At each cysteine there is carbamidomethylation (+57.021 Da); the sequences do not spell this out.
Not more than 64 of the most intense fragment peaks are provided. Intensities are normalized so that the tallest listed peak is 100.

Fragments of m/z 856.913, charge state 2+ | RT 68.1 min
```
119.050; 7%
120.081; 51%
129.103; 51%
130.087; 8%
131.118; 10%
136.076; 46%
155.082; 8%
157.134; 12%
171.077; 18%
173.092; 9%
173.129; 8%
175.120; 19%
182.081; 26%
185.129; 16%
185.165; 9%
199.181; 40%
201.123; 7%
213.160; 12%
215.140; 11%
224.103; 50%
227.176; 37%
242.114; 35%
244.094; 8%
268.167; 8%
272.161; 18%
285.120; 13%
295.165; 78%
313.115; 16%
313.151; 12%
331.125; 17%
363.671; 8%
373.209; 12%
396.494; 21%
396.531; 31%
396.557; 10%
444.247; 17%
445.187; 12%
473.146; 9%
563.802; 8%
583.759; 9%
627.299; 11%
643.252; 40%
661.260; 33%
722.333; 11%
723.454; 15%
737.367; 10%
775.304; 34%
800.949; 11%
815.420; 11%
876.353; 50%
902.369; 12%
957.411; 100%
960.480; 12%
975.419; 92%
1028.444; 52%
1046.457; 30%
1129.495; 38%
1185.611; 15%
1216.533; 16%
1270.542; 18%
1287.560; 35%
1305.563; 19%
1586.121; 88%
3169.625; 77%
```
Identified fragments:
y_1 +Y 182.081
y_2 +I 295.165
b_4 331.125
b_7 +CGI 661.260
b_8 +N 775.304
b_9 +T 876.353
b_10 +V 975.419
b_11 +A 1046.457
b_14 +TSA 1305.563
b_4-H2O 313.115
b_5-H2O 473.146
b_7-H2O 643.252
b_10-H2O 957.411
b_11-H2O 1028.444
b_12-H2O 1129.495
b_13-H2O 1216.533
b_14-H2O 1287.560
AT-H2O internal 155.082
AL-CO internal 157.134
AT internal 173.092
TV-CO internal 173.129
AL internal 185.129
LI-CO internal 199.181
TV internal 201.123
LI internal 227.176
TVA internal 272.161
TVAT internal 373.209
CGIN internal 445.187
imm. Y 136.076
Top candidate: GDGTCGINTVATSALIY
Estimated probability: 0.99
Close rivals: -
Modifications: only the fixed ones
Formula: C72H117N19O27S
Calculated monoisotopic mass: 1711.8087 Da
Matched intensity: 56%
Bond coverage: 9 of 16
Protein's organism: Schistosoma mansoni
Measured neutral mass: 1711.811 Da
Order not shown by the fragments: G1-T4, C5-I7, T12-A14

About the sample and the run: Taxonomy: Schistosoma mansoni. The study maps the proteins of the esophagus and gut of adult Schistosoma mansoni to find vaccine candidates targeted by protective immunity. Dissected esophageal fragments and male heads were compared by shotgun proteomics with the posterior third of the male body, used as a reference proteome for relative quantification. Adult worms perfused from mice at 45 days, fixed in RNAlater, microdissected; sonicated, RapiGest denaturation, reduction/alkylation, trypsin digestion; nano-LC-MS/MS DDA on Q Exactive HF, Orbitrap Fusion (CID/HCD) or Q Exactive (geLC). Digestion protease: trypsin.